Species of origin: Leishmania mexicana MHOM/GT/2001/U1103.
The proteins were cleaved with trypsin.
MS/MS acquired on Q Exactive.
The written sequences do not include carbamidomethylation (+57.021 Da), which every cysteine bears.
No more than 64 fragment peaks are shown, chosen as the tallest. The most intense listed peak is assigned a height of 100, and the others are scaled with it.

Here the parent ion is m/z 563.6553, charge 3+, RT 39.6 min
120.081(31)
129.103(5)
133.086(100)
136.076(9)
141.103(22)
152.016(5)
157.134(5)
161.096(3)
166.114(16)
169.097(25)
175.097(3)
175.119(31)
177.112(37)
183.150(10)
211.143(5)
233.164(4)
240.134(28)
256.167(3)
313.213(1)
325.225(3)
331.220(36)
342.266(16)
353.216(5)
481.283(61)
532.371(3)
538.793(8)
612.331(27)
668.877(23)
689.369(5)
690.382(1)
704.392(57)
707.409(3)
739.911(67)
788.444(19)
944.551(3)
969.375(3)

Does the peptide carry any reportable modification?
Nope.

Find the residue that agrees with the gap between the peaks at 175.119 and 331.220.
The separation is 156.101, consistent with arginine (R) at residue mass 156.101.

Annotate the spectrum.
120.081  imm. F
141.103  int PA-CO
166.114  y2²⁺
169.097  int PA
175.119  y1
183.150  a2
211.143  b2
240.134  int PAA
256.167  int AAL
325.225  a4
331.220  y2
353.216  b4
481.283  y8²⁺
538.793  y9²⁺
612.331  y10²⁺
668.877  y11²⁺
689.369  y5-NH3
704.392  y12²⁺
739.911  y13²⁺
788.444  y14²⁺

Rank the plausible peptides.
LPAALFDGVVFLDRR (0.99)

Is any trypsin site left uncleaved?
Cleavage did not occur after R14; the total is 1.

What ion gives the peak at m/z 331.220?
That peak, m/z 331.220, is y2: the last 2 residues (RR), charge 1+.